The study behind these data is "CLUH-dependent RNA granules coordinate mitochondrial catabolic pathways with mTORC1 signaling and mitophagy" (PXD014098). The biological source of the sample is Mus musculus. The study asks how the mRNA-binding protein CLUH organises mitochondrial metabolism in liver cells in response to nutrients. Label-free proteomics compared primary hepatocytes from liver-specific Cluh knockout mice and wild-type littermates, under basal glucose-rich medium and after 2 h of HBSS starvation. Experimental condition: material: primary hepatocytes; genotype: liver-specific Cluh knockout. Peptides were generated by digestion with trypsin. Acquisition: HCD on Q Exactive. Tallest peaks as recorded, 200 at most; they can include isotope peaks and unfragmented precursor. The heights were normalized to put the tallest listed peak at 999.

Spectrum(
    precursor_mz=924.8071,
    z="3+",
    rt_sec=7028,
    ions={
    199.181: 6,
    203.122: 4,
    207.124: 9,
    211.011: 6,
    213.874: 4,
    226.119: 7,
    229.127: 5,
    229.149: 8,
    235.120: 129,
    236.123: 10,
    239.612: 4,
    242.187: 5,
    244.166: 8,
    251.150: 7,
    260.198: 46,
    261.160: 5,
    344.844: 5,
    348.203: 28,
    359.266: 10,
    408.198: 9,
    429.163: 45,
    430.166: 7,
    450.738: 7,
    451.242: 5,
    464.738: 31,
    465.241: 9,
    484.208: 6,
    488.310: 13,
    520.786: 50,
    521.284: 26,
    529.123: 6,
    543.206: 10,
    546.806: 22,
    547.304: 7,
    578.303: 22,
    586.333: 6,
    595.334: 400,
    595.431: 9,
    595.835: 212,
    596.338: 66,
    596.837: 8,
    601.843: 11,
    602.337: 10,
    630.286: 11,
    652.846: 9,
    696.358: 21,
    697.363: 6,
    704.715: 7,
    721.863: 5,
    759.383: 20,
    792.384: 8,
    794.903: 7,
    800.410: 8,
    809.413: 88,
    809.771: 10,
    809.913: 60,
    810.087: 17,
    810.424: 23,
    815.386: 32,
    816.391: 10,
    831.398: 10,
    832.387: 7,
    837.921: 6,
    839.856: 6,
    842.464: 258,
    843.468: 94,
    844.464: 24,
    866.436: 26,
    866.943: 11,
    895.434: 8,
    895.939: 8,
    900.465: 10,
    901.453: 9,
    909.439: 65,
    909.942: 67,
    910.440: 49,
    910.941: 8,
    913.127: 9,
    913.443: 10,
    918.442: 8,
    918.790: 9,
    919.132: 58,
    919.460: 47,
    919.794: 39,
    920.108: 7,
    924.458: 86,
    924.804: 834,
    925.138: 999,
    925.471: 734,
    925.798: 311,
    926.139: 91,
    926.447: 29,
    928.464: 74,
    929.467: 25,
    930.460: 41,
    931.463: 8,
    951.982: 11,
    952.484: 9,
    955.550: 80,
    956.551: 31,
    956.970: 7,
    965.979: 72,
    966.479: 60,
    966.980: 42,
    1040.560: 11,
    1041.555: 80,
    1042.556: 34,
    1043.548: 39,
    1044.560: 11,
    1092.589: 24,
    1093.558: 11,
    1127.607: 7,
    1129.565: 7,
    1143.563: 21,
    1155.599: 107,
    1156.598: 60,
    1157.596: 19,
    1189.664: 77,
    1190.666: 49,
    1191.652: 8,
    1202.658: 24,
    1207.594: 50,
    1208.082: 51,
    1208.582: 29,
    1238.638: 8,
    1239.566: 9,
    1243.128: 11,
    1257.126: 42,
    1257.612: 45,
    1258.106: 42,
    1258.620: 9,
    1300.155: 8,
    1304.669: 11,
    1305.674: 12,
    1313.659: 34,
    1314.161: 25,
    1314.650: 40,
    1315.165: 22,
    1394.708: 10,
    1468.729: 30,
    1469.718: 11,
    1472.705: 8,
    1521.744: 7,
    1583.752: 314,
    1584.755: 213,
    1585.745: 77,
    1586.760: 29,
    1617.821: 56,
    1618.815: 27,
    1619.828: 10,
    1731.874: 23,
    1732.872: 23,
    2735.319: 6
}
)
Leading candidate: VMDRQGQIINPSEDPHLPQEEVLK 99%
Molecular formula: C119H194N34O40S
Calculated monoisotopic mass: 2771.3912 Da
Precursor error: +3.0 ppm
Share of listed intensity explained: 85%
Cleavages seen: 14 of 23
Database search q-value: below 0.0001
Taxon: Mus musculus
Precursor neutral mass: 2771.399 Da
Residues whose order the peaks leave open: V1-G6, P11-E13, P18-E20
Marked peaks: 203.122 a2; 207.124 int PH-CO; 226.119 int PQ; 235.120 int PH; 236.123 int PH iso1; 242.187 y2-H2O; 251.150 int HL; 260.198 y2; 348.203 int PHL; 359.266 y3; 408.198 b7(2+); 429.163 int PSED; 430.166 int PSED iso1; 464.738 b8(2+); 465.241 b8(2+) iso1; 484.208 int PQEE; 488.310 y4; 546.806 y9(2+); 547.304 y9(2+) iso1; 578.303 b10(2+); 586.333 y10-H2O(2+); 595.334 y10(2+); 595.835 y10(2+) iso1; 596.338 y10(2+) iso2; 596.837 y10(2+) iso3; 652.846 y11(2+); 696.358 int PQEEVL; 697.363 int PQEEVL iso1; 792.384 b14(2+); 800.410 y14-H2O(2+); 809.413 y14(2+); 809.913 y14(2+) iso1; 815.386 b7; 816.391 b7 iso1; 832.387 b15-NH3(2+); 842.464 y7; 843.468 y7 iso1; 844.464 y7 iso2; 866.436 y15(2+); 866.943 y15(2+) iso1; 909.439 b16(2+); 909.942 b16(2+) iso1; 910.440 b16(2+) iso2; 910.941 b16(2+) iso3; 919.132 parent-NH3(3+); 919.460 parent-NH3(3+) iso1; 919.794 parent-NH3(3+) iso2; 924.804 parent(3+); 925.138 parent(3+) iso1; 925.471 parent(3+) iso2; 925.798 parent(3+) iso3; 928.464 b8; 929.467 b8 iso1; 955.550 y8; 956.551 y8 iso1; 956.970 b17-H2O(2+); 965.979 b17(2+); 966.479 b17(2+) iso1; 966.980 b17(2+) iso2; 1041.555 b9; 1042.556 b9 iso1; 1043.548 y18(2+); 1127.607 a10; 1155.599 b10; 1156.598 b10 iso1; 1157.596 b10 iso2; 1189.664 y10; 1190.666 y10 iso1; 1257.126 b22(2+); 1313.659 b23(2+); 1314.161 b23(2+) iso1; 1468.729 b13; 1583.752 b14; 1584.755 b14 iso1; 1585.745 b14 iso2; 1586.760 b14 iso3; 1617.821 y14; 1618.815 y14 iso1; 1619.828 y14 iso2; 1731.874 y15; 1732.872 y15 iso1